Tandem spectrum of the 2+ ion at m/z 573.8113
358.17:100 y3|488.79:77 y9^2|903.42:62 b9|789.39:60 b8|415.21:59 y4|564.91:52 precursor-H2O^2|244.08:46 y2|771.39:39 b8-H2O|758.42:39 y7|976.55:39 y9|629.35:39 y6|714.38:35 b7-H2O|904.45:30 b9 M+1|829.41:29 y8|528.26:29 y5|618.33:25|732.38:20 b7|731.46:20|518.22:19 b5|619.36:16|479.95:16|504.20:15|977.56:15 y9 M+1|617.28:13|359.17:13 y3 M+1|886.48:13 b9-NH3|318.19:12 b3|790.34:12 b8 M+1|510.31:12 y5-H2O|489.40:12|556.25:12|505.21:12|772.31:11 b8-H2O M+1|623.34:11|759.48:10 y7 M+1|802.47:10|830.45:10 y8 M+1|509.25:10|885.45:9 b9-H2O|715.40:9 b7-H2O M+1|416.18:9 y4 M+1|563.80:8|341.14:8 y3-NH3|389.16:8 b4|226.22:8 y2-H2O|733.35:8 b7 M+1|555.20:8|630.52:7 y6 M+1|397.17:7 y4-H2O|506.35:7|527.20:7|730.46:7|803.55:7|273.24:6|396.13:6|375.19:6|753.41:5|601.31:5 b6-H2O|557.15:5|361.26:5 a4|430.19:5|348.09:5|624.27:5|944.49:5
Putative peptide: AVFAETIGNPK, probability 0.99
PTMs: none | Formula: C52H83N13O16 | Theoretical neutral mass: 1145.6081 Da | Precursor mass error: -0.0 ppm | Intensity explained: 79% | Bonds covered: 8 of 10 | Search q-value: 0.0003 | Source protein: O-succinylhomoserine sulfhydrylase (HNR31_001906, A0A7V9Z6W7) | Organism: Thermaerobacillus caldiproteolyticus | Order taken from the database: A1-V2, P10-K11

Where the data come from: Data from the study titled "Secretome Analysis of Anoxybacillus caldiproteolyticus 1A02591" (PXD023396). This one is from Thermaerobacillus caldiproteolyticus. Sample conditions: strain: 1A02591; material: culture supernatant (secretome); medium: casein medium (0.3% casein, 0.2% yeast extract, artificial seawater, pH 7.5); time: 12 h growth at 55°C; extract: TCA/acetone precipitated proteins, trypsin digest; genome: JAEILW000000000. Protease used: trypsin. Instrument: LTQ Orbitrap Elite, CID. Fragment masses are of low resolution, good to about 0.5 m/z.